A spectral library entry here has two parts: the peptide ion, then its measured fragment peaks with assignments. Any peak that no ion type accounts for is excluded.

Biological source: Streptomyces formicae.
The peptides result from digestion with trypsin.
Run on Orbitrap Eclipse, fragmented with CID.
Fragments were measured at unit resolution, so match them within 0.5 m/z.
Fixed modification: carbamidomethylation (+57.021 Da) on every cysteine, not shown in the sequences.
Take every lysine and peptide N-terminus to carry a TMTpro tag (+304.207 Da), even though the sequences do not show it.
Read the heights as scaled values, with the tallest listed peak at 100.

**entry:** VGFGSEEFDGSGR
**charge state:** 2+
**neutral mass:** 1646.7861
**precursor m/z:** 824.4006
|mass|Abundance|Annotation|
|---|---|---|
|359.2|2|y4-NH3|
|376.2|54|y4|
|377.2|2|y4 13C|
|404.3|20|b1|
|461.3|6|b2|
|491.2|3|y5|
|580.4|4|a3|
|608.3|9|b3|
|609.3|1|b3 13C|
|638.3|12|y6|
|665.4|4|b4|
|752.5|5|b5|
|767.3|9|y7|
|815.4|18|precursor-H2O^2+|
|881.5|10|b6|
|896.4|3|y8|
|983.4|3|y9|
|1010.5|18|b7|
|1011.5|2|b7 13C|
|1040.4|14|y10|
|1041.5|2|y10 13C|
|1157.6|7|b8|
|1158.5|1|b8 13C|
|1187.5|8|y11|
|1188.5|1|y11 13C|
|1226.6|2|y12-H2O|
|1227.4|1|y12-H2O 13C|
|1244.5|53|y12|
|1245.6|10|y12 13C|
|1254.5|2|b9-H2O|
|1272.6|100|b9|
|1273.5|11|b9 13C|
|1329.6|2|b10|
|1416.6|4|b11|
|1473.6|5|b12|
|1474.6|1|b12 13C|
Assignment confidence: 0.99

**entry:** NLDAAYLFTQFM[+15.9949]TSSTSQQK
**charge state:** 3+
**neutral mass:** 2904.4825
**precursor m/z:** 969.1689
|mass|Abundance|Annotation|
|---|---|---|
|451.4|16|y1|
|579.3|44|y2|
|701.3|9|b4-NH3|
|707.5|35|y3|
|708.6|14|y3 13C|
|718.3|12|b4|
|789.4|38|b5|
|794.4|47|y4|
|794.9|57|b11^2+|
|868.8|34|b12^2+|
|895.4|32|y5|
|952.5|48|b6|
|953.4|32|b6 13C|
|982.5|23|y6|
|1047.5|28|b7-H2O or b16-H2O^2+|
|1065.5|46|b7|
|1170.5|25|y8|
|1212.6|100|b8|
|1213.5|12|b8 13C|
|1228.0|28|b19^2+|
|1313.6|17|b9|
|1317.7|16|y9|
|1441.7|57|b10|
|1442.8|27|b10 13C|
Assignment confidence: 0.99